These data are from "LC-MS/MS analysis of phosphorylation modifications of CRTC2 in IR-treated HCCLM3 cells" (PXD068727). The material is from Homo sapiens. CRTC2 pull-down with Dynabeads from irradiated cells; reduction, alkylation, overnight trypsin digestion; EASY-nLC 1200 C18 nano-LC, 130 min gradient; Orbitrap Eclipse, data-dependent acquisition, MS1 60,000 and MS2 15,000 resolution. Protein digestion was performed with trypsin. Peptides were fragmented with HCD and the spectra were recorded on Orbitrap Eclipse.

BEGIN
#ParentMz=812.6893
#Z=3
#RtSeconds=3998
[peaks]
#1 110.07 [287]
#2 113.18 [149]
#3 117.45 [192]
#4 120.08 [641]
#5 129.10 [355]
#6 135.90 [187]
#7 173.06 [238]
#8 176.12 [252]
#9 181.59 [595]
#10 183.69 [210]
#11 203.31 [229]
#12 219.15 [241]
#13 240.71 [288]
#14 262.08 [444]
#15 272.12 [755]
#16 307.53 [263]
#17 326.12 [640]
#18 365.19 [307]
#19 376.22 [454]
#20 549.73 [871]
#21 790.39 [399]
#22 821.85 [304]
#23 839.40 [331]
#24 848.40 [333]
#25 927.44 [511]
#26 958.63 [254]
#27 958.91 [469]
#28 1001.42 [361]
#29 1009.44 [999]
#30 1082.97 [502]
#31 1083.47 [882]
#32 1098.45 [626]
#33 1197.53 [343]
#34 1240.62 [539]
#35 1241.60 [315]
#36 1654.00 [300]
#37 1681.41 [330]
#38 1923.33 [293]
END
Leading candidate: GDVFTC[+119.0041]SVMHEALHNHYTQK
ID confidence: 0.35
Neutral mass: 2435.046 Da
Annotation: 376.22 y3; 790.39 y6; 927.44 y7; 1240.62 y10; 958.91 y15++; 1009.44 y16++; 1082.97 y17++; 173.06 b2; 272.12 b3; 129.10 y1-H2O; 839.40 y14-NH3++; 365.19 internal LHN; 110.07 immonium H; 120.08 immonium F; 1083.47 y17++ 13C